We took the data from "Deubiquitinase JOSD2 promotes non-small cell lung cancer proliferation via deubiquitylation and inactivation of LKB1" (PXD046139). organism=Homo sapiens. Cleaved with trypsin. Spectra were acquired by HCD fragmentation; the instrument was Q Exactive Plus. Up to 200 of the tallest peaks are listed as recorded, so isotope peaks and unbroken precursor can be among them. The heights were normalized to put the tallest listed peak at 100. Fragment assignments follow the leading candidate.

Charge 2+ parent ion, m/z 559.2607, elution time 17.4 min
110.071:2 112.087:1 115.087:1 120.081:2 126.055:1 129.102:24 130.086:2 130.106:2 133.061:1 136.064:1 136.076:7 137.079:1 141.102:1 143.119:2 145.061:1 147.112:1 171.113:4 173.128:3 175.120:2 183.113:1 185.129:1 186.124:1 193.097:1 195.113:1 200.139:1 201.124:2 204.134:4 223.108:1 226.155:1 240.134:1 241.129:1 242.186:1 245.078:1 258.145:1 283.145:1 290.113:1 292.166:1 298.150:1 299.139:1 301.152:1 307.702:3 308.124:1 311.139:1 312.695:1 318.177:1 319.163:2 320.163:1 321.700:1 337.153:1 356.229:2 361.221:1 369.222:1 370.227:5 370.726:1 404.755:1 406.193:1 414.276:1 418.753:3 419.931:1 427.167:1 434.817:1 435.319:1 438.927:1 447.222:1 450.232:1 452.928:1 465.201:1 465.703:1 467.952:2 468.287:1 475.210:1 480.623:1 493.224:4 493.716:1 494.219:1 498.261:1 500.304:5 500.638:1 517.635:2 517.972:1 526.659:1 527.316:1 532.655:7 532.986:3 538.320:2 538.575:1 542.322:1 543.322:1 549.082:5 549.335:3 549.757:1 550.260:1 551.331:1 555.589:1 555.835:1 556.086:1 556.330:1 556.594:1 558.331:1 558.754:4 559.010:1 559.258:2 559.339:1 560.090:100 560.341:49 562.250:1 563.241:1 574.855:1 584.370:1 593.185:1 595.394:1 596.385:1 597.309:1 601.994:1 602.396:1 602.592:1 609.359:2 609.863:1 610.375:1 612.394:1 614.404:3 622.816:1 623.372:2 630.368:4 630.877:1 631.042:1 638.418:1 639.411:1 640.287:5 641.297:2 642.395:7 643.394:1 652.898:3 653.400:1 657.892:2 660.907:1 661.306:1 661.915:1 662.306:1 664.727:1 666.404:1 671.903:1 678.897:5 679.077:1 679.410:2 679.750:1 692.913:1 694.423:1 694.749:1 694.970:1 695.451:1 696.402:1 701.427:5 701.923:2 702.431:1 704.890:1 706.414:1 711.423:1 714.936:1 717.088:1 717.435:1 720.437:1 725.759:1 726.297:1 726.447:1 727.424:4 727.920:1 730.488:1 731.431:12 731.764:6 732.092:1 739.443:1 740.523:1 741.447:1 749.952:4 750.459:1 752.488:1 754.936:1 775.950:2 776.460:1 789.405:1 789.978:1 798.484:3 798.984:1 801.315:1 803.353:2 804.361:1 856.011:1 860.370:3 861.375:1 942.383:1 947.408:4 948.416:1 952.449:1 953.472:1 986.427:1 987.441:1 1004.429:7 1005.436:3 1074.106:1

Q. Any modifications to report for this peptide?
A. Yes - deamidation on N9.

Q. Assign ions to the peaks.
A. 147.112 -> y1 +K, 204.134 -> y2 +G, 319.163 -> y3 +N[Deamidated], 406.193 -> y4 +S, 493.224 -> y5 +S, 640.287 -> y6 +F, 803.353 -> y7 +Y, 860.370 -> y8 +G, 947.408 -> y9 +S, 1004.429 -> y10 +G, 171.113 -> b2 +LG, 258.145 -> b3 +S, 129.102 -> y1-18, 130.086 -> y1-17, 186.124 -> y2-18, 301.152 -> y3-18, 475.210 -> y5-18, 465.201 -> y9-18^2+, 986.427 -> y10-18, 493.716 -> y10-18^2+, 240.134 -> b3-18, 143.119 -> a2, 550.260 -> precursor-18^2+, 559.258 -> precursor^2+, 290.113 -> int SGY-18, 308.124 -> int SGY, 120.081 -> imm. F, 136.076 -> imm. Y, 130.106 -> y1-18 M+1, 137.079 -> imm. Y M+1, 465.703 -> y9-18^2+ M+1, 494.219 -> y10-18^2+ M+1, 804.361 -> y7 M+1, 861.375 -> y8 M+1, 948.416 -> y9 M+1, 1005.436 -> y10 M+1

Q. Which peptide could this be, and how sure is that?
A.
1. LGSGYFSSN[Deamidated]GK, probability 98%

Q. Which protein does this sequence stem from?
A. Cell division cycle-associated protein 2 (CDCA2, Q69YH5), residues 612 to 622.

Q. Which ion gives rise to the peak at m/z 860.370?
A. mz=860.370; ion=y8; description=the last 8 residues (GYFSSNGK), charge 1+